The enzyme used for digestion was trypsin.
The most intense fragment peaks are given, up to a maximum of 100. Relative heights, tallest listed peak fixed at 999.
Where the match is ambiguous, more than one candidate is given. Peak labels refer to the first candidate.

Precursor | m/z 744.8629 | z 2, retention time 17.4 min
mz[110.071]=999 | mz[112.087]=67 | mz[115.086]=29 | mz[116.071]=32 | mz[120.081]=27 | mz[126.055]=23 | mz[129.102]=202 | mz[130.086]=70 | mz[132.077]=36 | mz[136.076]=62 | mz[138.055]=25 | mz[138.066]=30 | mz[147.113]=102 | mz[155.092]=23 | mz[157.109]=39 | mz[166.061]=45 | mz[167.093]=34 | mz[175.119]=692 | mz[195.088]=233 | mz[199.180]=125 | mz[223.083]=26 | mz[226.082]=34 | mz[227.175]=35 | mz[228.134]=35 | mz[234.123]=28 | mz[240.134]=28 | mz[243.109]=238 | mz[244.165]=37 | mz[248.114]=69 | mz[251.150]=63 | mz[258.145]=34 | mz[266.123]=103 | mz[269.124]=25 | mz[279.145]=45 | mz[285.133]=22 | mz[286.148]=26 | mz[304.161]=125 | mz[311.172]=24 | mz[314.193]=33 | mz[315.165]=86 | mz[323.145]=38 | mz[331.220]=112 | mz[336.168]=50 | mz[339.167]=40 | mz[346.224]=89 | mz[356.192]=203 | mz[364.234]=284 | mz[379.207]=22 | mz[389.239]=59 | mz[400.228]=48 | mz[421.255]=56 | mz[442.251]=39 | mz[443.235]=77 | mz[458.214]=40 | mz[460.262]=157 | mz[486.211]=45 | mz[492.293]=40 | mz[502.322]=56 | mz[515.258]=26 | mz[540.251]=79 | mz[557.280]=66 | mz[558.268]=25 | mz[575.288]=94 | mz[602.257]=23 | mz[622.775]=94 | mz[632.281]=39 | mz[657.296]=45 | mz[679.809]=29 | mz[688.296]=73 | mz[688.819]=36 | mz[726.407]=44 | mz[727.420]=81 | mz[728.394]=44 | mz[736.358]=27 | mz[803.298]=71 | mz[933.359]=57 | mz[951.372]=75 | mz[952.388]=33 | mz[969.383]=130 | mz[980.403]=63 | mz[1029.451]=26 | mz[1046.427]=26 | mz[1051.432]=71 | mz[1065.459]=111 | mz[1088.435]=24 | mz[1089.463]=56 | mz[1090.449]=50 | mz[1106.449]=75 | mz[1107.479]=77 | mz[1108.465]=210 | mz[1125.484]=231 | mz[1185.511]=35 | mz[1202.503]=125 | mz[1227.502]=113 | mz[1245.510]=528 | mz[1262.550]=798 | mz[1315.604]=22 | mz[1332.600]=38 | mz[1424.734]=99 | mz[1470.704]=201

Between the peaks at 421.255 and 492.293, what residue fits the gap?
Measured gap 71.038 versus residue mass 71.037: a match to alanine (A).

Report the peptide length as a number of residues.
Number of residues: 13.

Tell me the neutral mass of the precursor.
1487.711 Da [(m/z − 1.00728) × 2].

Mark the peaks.
m/z 175.119: y1
m/z 331.220: y2
m/z 460.262: y3
m/z 575.288: y4
m/z 1125.484: y10
m/z 1262.550: y11
m/z 227.175: b2
m/z 364.234: b3
m/z 421.255: b4
m/z 492.293: b5
m/z 157.109: y1-H2O
m/z 314.193: y2-NH3
m/z 442.251: y3-H2O
m/z 443.235: y3-NH3
m/z 557.280: y4-H2O
m/z 558.268: y4-NH3
m/z 980.403: y8-NH3
m/z 1107.479: y10-H2O
m/z 1108.465: y10-NH3
m/z 622.775: y11-H2O^2+
m/z 679.809: y12-NH3^2+
m/z 346.224: b3-H2O
m/z 199.180: a2
m/z 167.093: internal HG-CO
m/z 195.088: internal HG
m/z 251.150: internal IH
m/z 266.123: internal HGA
m/z 286.148: internal ER
m/z 323.145: internal HGAG
m/z 379.207: internal IHGA
m/z 110.071: imm. H
m/z 112.087: imm. R-NH3
m/z 136.076: imm. Y

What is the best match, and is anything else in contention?
IIHGAGYSDDERR (almost certain, 99%)

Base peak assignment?
What appears at m/z 110.071 is imm. H, namely the immonium ion of histidine.

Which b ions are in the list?
b2, b3, b4 and b5.

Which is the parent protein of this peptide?
Guanine nucleotide-binding protein subunit alpha (G4V734), residues 55 to 67.

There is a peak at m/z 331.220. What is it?
The peak at m/z 331.220 is the ion y2, which here means the last 2 residues (RR), charge 1+.